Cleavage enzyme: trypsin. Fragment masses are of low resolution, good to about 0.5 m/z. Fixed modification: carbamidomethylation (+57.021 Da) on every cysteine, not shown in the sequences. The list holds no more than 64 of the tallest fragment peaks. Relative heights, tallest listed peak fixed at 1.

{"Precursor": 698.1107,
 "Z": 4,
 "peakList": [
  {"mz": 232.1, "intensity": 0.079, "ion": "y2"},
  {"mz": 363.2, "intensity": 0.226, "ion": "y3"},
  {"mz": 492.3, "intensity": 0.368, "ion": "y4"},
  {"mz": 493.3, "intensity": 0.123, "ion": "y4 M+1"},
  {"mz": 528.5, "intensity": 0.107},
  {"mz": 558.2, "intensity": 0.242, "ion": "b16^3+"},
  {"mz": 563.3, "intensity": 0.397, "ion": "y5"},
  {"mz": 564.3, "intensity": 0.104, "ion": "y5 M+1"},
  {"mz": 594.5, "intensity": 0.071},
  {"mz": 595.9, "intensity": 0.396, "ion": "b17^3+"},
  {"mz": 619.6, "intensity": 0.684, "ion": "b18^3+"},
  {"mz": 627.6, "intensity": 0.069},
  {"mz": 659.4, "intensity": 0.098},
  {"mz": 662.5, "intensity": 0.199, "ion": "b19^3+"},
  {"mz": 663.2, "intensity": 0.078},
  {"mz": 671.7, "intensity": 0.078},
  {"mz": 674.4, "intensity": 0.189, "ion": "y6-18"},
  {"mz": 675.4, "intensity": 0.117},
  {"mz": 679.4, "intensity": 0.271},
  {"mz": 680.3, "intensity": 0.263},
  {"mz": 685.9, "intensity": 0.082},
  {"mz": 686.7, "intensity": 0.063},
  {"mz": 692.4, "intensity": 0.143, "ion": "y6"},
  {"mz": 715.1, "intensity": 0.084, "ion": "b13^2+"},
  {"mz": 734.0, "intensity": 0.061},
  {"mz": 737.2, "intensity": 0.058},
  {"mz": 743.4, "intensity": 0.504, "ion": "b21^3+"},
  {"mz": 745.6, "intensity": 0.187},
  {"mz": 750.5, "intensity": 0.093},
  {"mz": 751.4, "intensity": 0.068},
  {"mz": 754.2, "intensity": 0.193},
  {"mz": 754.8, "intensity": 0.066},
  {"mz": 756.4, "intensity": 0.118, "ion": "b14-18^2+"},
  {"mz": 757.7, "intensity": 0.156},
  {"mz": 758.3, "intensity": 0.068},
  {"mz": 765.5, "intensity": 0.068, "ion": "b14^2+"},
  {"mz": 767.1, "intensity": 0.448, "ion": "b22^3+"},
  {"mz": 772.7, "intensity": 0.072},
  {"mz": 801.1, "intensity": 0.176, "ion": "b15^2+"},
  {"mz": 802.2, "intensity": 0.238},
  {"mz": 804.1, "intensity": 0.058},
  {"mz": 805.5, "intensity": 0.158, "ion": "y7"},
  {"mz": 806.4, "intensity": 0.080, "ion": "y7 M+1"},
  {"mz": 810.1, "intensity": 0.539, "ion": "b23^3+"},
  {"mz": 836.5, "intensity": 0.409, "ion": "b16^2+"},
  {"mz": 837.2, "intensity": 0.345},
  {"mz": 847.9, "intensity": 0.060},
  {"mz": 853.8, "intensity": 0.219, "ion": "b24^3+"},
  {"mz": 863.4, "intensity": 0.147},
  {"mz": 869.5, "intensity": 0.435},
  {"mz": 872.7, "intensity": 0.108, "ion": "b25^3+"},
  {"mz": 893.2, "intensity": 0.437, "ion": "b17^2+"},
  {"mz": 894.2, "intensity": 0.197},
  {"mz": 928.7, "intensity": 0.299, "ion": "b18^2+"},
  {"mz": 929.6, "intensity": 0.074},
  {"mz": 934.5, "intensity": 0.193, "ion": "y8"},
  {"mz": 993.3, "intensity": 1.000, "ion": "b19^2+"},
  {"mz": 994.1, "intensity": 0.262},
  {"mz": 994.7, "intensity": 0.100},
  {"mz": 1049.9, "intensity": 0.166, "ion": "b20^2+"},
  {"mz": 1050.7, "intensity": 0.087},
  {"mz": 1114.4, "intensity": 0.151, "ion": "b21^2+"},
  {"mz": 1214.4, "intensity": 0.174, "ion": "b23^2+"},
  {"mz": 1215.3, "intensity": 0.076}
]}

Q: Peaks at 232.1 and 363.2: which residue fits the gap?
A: The gap amounts to 131.1; the matching residue is methionine (M) at residue mass 131.0.

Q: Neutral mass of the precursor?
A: 2788.414 Da. Working: subtract the proton mass 1.00728 from the m/z, then multiply by 4.

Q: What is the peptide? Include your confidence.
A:
* KALDSETLDKDVLTAALAELEAEMGR	confident, 99%

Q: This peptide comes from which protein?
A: GrpE protein homolog (CGE1, Q945T1), residues 66 to 91.

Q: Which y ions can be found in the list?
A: y2, y3, y4, y5, y6, y7 and y8.